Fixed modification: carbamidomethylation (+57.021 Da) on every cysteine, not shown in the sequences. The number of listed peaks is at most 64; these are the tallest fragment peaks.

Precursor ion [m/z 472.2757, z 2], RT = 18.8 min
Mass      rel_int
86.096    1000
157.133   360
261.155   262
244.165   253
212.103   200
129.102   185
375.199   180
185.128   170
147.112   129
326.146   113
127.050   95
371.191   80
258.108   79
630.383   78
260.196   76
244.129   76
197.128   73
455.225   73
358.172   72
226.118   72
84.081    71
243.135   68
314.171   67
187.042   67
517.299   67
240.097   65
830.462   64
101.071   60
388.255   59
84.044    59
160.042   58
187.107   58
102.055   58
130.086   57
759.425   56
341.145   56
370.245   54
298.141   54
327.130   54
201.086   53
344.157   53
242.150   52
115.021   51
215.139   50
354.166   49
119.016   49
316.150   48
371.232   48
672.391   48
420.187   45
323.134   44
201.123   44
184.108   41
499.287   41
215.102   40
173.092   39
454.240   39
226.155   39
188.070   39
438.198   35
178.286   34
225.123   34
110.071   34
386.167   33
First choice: LAELEQLK - 99%
Modifications: none
Formula: C42H74N10O14
Calculated monoisotopic mass: 942.5386 Da
Precursor error: -1.9 ppm
Explained intensity: 48%
Bonds covered: 7 of 7
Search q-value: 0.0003
Precursor neutral mass: 942.537 Da
Cleavage: one end was not made by the enzyme
Peak annotations: 84.044 -> Imm-E-H2O; 84.081 -> Imm-K-NH3; 86.096 -> Imm-L/I; 101.071 -> Imm-Q; 102.055 -> Imm-E; 129.102 -> y1-H2O+; 130.086 -> y1-NH3+; 147.112 -> y1+; 157.133 -> a2+; 185.128 -> b2+; 260.196 -> y2+; 314.171 -> b3+; 370.245 -> y3-H2O+; 371.191 -> internal LEQ; 371.232 -> y3-NH3+; 388.255 -> y3+; 499.287 -> y4-H2O+; 517.299 -> y4+; 630.383 -> y5+; 759.425 -> y6+; 830.462 -> y7+

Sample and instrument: Organism(s): Homo sapiens. Sample details: material: conditioned medium; strain: leader subpopulation. Proteins were cut into peptides with trypsin. Note that the data were acquired on Thermo Orbitrap Fusion Lumos Tribrid with HCD fragmentation.